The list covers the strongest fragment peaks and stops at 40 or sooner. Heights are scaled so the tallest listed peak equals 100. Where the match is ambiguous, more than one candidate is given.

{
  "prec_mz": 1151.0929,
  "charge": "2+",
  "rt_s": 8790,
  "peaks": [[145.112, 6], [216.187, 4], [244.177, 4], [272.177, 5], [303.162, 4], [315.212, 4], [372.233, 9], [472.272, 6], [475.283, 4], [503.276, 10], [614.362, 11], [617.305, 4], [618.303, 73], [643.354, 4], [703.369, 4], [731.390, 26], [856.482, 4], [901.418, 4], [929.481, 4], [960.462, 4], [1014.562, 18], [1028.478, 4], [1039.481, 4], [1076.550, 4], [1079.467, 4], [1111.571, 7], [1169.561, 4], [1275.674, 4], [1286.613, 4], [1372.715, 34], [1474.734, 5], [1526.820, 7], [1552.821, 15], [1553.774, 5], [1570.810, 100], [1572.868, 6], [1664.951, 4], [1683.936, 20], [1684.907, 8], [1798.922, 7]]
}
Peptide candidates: {"(itraq4)-VAGMDIPTPFNGTLEAASIPR": "almost certain, 99%"}
Modified residues: an iTRAQ 4-plex tag on the N-terminus
Elemental formula: C99[13C]3H165N26[15N]O31S
Calculated mass: 2300.1957 Da
Bonds covered: 11 of 20
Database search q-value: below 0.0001
Protein: Alpha-ketoacid dehydrogenase subunit beta (DN052_00380, A0A2W1K3X8)
Protein positions: 291-311
Observed mass: 2300.171 Da
Peak identities: 216.187 a1, 244.177 b1, 315.212 b2, 372.233 b3, 475.283 a4, 503.276 b4, 614.362 y6, 618.303 b5, 731.390 b6, 856.482 y8, 929.481 b8, 1014.562 y10, 1111.571 y11-NH3, 1275.674 y12, 1372.715 y13, 1552.821 y15-H2O, 1553.774 y15-NH3, 1570.810 y15, 1683.936 y16, 1798.922 y17

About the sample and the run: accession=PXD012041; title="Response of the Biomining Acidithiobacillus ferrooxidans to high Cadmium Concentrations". Sample source (organism): Acidithiobacillus ferrooxidans ATCC 53993. Conditions of this sample: strain: ATCC 53993; material: cells; itraq mix: control (114), adapted to 100 mM CdSO4 (115), 60 min shock in 75 mM CdSO4 (116). Enzyme: trypsin. Measured on TripleTOF 5600.